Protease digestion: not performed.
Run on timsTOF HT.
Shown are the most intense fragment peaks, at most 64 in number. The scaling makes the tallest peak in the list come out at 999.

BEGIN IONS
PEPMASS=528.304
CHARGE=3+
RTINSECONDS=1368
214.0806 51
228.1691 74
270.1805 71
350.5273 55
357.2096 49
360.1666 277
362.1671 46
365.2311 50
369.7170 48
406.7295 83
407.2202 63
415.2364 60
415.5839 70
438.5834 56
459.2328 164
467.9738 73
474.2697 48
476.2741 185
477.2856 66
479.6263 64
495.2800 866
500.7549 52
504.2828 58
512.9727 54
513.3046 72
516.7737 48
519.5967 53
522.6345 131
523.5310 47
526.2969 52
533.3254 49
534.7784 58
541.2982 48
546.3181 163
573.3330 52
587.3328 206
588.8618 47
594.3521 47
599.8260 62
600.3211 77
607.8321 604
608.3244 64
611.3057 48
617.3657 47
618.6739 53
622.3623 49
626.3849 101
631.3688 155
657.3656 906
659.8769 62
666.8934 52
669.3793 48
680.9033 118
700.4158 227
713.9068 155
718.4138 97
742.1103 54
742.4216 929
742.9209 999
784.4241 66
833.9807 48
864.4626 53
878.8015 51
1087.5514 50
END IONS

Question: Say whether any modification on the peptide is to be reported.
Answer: No modifications to list.

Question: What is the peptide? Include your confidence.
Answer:
1. VGIVKEEQLKVHGF (very strong, 99%)

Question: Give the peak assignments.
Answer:
y13 2+ isotope: 742.9209
y13 2+: 742.4216
y11 2+: 657.3656
y13 3+: 495.2800
y10 2+: 607.8321
y3: 360.1666
y6: 700.4158
y5: 587.3328
y12 3+: 476.2741
y4: 459.2328
y12 2+: 713.9068
parent-NH3 3+: 522.6345
b12 2+: 680.9033
b6: 626.3849
internal VK: 228.1691
b3: 270.1805
y9-H2O 2+: 534.7784
internal KVH: 365.2311